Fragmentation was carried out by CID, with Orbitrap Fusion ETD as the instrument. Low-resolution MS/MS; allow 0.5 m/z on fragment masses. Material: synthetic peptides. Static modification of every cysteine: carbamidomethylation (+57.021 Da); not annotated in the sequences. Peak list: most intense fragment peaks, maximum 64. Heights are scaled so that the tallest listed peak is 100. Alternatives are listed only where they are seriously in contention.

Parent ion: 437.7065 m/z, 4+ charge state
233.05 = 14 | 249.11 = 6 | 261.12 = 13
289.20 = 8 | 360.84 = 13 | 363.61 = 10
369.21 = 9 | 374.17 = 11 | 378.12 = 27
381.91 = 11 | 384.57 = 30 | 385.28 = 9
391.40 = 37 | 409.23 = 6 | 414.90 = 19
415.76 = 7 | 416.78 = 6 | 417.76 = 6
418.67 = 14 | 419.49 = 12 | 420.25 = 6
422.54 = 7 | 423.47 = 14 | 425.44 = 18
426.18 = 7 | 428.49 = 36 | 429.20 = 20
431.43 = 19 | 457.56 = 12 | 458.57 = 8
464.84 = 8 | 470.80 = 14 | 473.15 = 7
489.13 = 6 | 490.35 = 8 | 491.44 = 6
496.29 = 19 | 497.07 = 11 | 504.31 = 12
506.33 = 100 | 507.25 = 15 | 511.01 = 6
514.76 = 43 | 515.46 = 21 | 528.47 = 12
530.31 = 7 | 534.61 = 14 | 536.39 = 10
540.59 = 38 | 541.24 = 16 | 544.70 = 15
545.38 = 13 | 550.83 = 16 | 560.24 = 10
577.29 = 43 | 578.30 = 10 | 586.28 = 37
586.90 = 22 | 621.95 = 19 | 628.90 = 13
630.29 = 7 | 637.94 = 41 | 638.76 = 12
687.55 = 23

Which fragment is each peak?
378.12	y3 +CAK
577.29	y5 +AQ
289.20	y5^2
470.80	b8^2
586.28	b10^2 +AC
391.40	b10^3
621.95	b11^2 +A
506.33	y4 or b9^2
578.30	y5 13C

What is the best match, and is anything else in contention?
- VHTGERPYACAQCAK, probability 0.99

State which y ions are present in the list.
y3 and y5.

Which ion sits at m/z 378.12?
The peak at m/z 378.12 belongs to y3, i.e. the last 3 residues (CAK), charge 1+.

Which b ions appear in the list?
b8, b10 and b11.